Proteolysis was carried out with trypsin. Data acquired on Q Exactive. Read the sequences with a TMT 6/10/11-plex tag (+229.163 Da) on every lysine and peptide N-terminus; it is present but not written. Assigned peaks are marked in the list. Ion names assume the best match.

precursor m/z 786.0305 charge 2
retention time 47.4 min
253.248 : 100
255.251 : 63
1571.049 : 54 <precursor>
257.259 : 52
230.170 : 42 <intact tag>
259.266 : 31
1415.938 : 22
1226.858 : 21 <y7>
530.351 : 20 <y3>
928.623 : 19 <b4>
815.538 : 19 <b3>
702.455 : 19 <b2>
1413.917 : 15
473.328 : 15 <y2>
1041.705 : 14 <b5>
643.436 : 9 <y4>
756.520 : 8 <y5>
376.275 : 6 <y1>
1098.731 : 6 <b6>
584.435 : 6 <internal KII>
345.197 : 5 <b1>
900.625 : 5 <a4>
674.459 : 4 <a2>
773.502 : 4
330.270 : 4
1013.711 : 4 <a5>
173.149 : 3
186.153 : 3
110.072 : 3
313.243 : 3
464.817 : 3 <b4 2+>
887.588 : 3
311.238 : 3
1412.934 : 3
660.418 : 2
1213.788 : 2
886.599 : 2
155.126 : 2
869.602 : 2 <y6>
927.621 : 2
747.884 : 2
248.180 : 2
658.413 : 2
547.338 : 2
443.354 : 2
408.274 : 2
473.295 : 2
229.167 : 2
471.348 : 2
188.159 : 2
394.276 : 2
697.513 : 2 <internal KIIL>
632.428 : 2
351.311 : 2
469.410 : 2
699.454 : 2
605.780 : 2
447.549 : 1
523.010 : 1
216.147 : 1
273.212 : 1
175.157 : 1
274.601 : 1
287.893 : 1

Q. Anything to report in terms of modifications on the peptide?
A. None to report.

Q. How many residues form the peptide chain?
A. Number of residues: 8.

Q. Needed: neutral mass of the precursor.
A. Neutral mass: 1570.046 Da; formula: (m/z − 1.00728) × 2.

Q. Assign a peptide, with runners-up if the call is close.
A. DKIILGPK (confidence 99%)

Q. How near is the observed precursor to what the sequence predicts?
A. The expected m/z is 786.0286, making the error +2.4 ppm.

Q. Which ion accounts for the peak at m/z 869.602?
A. That's y6 at m/z 869.602, in other words the last 6 residues (IILGPK), charge 1+.